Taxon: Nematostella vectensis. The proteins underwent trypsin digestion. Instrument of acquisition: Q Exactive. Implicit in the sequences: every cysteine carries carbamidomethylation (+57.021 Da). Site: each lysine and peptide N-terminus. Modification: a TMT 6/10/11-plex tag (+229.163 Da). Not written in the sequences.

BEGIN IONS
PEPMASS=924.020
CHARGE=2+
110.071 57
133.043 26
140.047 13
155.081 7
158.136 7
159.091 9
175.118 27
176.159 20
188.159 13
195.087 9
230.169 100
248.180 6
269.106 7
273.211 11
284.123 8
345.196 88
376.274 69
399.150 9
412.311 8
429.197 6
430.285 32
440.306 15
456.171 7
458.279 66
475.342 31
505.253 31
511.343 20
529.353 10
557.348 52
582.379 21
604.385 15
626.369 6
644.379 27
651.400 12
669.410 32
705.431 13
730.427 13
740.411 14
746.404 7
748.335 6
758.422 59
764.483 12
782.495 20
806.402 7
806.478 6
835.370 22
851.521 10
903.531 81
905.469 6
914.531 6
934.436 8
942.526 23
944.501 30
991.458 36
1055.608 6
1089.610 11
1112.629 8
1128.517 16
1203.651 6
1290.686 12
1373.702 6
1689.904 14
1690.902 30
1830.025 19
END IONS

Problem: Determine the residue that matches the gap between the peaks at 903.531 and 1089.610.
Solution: The observed gap, 186.079, agrees with the residue mass of tryptophan (W), 186.079.

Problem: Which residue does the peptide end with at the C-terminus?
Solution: It is lysine (K).

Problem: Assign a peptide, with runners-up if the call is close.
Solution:
#1 DIVSNWPTTEVK	99%

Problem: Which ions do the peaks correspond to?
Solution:
- imm W, 159.091
- intact tag, 230.169
- b1, 345.196
- y1, 376.274
- int PTTE, 429.197
- a2, 430.285
- b2, 458.279
- y2, 475.342
- a3, 529.353
- b3, 557.348
- y3, 604.385
- b4-H2O, 626.369
- b4, 644.379
- y4, 705.431
- a5, 730.427
- b5-H2O, 740.411
- b5, 758.422
- y5, 806.478
- y6, 903.531
- b6, 944.501
- y7, 1089.610
- y8, 1203.651
- y9, 1290.686

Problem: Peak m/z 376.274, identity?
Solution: For m/z 376.274, the assignment is y1: the last residue (K), charge 1+.